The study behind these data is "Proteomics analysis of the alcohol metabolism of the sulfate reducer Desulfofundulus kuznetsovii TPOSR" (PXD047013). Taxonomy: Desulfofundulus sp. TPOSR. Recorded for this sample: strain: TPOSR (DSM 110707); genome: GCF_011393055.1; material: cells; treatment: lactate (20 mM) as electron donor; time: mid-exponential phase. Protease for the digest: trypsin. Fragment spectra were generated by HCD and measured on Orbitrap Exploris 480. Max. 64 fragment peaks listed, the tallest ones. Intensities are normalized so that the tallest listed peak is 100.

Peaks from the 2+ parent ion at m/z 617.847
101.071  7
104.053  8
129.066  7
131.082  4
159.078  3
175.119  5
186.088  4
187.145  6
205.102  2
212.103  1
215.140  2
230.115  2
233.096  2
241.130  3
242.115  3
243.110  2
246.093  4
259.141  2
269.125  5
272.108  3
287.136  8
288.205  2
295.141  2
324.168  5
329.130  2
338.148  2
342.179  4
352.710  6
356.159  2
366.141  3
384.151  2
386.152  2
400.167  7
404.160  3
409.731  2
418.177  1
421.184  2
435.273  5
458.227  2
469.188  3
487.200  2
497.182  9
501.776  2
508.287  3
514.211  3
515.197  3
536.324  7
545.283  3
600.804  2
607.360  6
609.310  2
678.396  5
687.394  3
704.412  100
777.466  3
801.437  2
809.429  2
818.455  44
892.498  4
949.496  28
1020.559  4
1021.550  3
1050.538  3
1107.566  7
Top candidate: TLQDVGLGYIR
Confidence: good
Elemental formula: C55H91N15O17
Monoisotopic mass: 1233.6717 Da
Intensity explained: 11%
Cleavages seen: 7 of 10
Peak identities:
101.071  7 <immonium Q>
104.053  8 <?>
129.066  7 <?>
131.082  4 <?>
159.078  3 <?>
175.119  5 <y1>
186.088  4 <?>
187.145  6 <a2>
205.102  2 <?>
212.103  1 <?>
215.140  2 <b2>
230.115  2 <?>
233.096  2 <?>
241.130  3 <?>
242.115  3 <?>
243.110  2 <?>
246.093  4 <?>
259.141  2 <?>
269.125  5 <?>
272.108  3 <?>
287.136  8 <?>
288.205  2 <y2>
295.141  2 <?>
324.168  5 <?>
329.130  2 <?>
338.148  2 <?>
342.179  4 <?>
352.710  6 <?>
356.159  2 <?>
366.141  3 <?>
384.151  2 <?>
386.152  2 <?>
400.167  7 <?>
404.160  3 <?>
409.731  2 <?>
418.177  1 <?>
421.184  2 <?>
435.273  5 <?>
458.227  2 <b4>
469.188  3 <?>
487.200  2 <?>
497.182  9 <?>
501.776  2 <y9-H2O^2+>
508.287  3 <y4>
514.211  3 <?>
515.197  3 <?>
536.324  7 <?>
545.283  3 <?>
600.804  2 <?>
607.360  6 <?>
609.310  2 <?>
678.396  5 <y6>
687.394  3 <?>
704.412  100 <?>
777.466  3 <y7>
801.437  2 <?>
809.429  2 <?>
818.455  44 <?>
892.498  4 <y8>
949.496  28 <?>
1020.559  4 <y9>
1021.550  3 <?>
1050.538  3 <?>
1107.566  7 <?>
Probably co-isolated: GAGTMNPATFLR, charge 2, m/z 618.32; its peaks: b2 = 129.07, b3 = 186.09, b4 = 287.14, b5 = 418.18, y3 = 435.27, y4 = 536.32, y5 = 607.36, y6 = 704.41, y7 = 818.46, y8 = 949.50, y9 = 1050.54, y10 = 1107.57